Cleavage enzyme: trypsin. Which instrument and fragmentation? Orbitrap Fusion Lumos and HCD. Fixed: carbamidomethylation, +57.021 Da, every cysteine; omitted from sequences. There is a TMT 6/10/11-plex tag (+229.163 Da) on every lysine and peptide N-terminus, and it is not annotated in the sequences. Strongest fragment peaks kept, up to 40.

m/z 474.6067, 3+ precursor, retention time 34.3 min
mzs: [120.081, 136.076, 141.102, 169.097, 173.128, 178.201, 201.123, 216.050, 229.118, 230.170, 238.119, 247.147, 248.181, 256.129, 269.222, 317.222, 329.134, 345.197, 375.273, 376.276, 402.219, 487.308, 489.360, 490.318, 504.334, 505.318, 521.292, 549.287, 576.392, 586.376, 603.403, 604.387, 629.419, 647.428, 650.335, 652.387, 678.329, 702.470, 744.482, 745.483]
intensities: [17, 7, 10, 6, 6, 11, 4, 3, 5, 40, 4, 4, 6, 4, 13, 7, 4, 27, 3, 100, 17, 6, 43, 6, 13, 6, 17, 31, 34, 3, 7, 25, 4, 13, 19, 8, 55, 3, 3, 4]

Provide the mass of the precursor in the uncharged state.
1420.798 Da, from (m/z − 1.00728) × 3.

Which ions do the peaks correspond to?
- y(1) +K, 376.276
- y(2) +L, 489.360
- y(3) +S, 576.392
- y(4) +A, 647.428
- y(5) +P, 744.482
- b(1) +N(+0.98), 345.197
- b(2) +G, 402.219
- b(3) +F, 549.287
- b(4) +E, 678.329
- y(4)-H2O, 629.419
- a(3), 521.292
- a(4), 650.335
- internal PA-CO, 141.102
- internal PA, 169.097
- internal SL-CO, 173.128
- internal SL, 201.123
- internal PAS-H2O, 238.119
- internal PAS, 256.129
- imm. F, 120.081
- tag ion, 230.170

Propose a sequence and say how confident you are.
N(+0.98)GFEPASLK (99%)

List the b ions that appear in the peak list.
b1, b2, b3 and b4.

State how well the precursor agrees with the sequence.
The mass error is +1.0 ppm, as the calculated m/z is 474.6062.

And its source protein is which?
Myosin-9 (Myh9, Q8VDD5), residues 39 to 47.

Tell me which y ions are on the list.
y1, y2, y3, y4 and y5.